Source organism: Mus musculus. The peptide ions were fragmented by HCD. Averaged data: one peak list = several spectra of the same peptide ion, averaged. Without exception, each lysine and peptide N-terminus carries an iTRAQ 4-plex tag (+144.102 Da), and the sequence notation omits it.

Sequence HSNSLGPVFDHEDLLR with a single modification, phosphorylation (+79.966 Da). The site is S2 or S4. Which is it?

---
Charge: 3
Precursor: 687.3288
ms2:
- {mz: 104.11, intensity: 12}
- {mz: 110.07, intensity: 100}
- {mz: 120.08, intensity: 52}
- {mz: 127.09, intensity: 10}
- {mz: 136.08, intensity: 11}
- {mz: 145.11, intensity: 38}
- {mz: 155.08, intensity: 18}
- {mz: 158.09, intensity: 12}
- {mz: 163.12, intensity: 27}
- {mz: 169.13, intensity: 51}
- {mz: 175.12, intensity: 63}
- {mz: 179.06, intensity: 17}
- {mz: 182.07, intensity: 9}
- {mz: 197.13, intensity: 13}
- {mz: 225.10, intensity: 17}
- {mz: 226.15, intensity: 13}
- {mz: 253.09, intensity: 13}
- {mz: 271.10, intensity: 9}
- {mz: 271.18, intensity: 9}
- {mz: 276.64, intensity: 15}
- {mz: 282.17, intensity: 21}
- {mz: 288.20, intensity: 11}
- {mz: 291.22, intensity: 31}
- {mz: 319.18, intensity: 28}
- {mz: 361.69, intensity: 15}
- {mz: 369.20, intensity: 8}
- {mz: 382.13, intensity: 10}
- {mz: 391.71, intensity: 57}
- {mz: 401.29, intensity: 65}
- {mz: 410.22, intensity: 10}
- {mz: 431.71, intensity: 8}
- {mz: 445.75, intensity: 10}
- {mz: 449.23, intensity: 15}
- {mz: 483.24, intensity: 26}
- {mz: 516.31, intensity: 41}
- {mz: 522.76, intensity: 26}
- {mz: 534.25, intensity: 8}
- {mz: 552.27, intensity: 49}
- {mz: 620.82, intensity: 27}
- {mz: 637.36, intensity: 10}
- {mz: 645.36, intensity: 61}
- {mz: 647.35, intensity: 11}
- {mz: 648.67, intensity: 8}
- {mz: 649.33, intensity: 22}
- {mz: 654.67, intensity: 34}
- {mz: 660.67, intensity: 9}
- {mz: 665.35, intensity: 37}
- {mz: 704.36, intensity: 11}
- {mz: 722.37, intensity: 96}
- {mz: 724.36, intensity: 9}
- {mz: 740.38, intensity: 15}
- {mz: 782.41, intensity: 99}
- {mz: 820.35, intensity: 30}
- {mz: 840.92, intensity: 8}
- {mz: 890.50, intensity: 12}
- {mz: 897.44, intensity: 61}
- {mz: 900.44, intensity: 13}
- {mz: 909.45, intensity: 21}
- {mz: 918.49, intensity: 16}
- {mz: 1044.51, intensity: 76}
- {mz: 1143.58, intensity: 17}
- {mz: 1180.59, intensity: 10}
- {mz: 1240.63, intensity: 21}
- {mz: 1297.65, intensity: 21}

The residue carrying it is S4: HSNS(ph)LGPVFDHEDLLR. The modification must be on S4, not on S2, to fit b2 at 369.20 and b3 at 483.24.

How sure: high
Peak annotations: y1 175.12; y2 288.20; y3 401.29; y4 516.31; y5 645.36; y6 782.41; y6^2 391.71; y7 897.44; y7^2 449.23; y8 1044.51; y8^2 522.76; y9 1143.58; y10 1240.63; y10^2 620.82; y11 1297.65; y11^2 649.33; b1 282.17; b2 369.20; b3 483.24; b6 820.35; y1-17 158.09; y2-17 271.18; y13-98^2 740.38; y15-98^2 840.92; b4-98 552.27; b4-98^2 276.64; b5-98 665.35; b6-98 722.37; b6-98^2 361.69; b7-98^2 410.22; b8-98 918.49; b10-98 1180.59; precursor-98^3 654.67; int(GP-28) 127.09; int(GP) 155.08; int(PV-28) 169.13; int(PV) 197.13; int(DH-28) 225.10; int(DH) 253.09; int(DHE) 382.13; H immonium 110.07; F immonium 120.08; intact tag 145.11